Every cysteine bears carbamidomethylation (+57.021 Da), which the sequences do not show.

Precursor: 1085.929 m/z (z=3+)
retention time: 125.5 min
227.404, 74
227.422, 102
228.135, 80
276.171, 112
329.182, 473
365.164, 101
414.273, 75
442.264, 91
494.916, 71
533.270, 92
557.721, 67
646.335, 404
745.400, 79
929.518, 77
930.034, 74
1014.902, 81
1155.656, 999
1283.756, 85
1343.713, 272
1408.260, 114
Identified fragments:
- internal LN, 228.135
- internal FK, 276.171
- b(3), 329.182
- a(4), 414.273
- b(4), 442.264
- y(5), 646.335
- y(6), 745.400
- y(17)++, 929.518
- y(10), 1155.656
- y(11), 1283.756
- y(25)++, 1343.713
Rank 1: TLNLKGDEVISIDGLAGEFKPLSLVPCTIR
Assignment confidence: 90%
Mods: only the fixed ones
Elemental formula: C145H243N37O45S
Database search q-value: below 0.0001
From protein: Aconitate hydratase (Pden_4301, A1BA21)
Location: 850-879
Taxon: Paracoccus denitrificans
Residues whose order the peaks leave open: T1-N3, G6-D13, G14-F19, P21-L24, P26-R30

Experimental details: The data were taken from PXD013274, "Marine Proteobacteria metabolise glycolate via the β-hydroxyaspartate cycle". Taxonomy: Paracoccus denitrificans PD1222. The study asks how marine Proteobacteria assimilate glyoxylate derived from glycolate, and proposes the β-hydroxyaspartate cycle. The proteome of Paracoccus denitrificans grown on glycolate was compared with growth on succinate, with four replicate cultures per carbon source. The sample: strain: PD1222; material: cells; time: mid-exponential phase; extract: SDS lysate, tryptic peptides (SP3). Proteolytic enzyme: trypsin. For these measurements the instrument was Q Exactive.